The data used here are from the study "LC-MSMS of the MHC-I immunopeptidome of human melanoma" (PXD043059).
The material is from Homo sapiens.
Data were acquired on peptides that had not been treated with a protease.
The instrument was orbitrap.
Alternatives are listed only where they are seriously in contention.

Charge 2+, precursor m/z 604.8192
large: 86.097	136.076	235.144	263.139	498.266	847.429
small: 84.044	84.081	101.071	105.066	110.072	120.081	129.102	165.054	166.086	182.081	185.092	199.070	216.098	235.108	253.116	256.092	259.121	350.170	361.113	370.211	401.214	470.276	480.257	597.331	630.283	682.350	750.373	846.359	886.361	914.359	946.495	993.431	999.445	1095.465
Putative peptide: VYVPGSKGAPSF, confident
Modified residues: none
Formula: C57H85N13O16
Calculated monoisotopic mass: 1207.6237 Da
Error: +0.1 ppm
Share of listed intensity explained: 69%
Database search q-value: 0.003
Organism: Homo sapiens
Measured neutral mass: 1207.624 Da
Order not fixed by the main ion series: V1-Y2, G5-A9
Identified fragments: 847.43: y9, 263.14: b2, 235.14: a2, 136.08: Imm-Y, 498.27: b5-H2O, 120.08: Imm-F, 370.21: int(PGSK), 84.08: Imm-K-NH3, 750.37: y8, 350.17: y3, 166.09: y1, 185.09: int(PS), 946.50: y10, 253.12: y2, 235.11: y2-H2O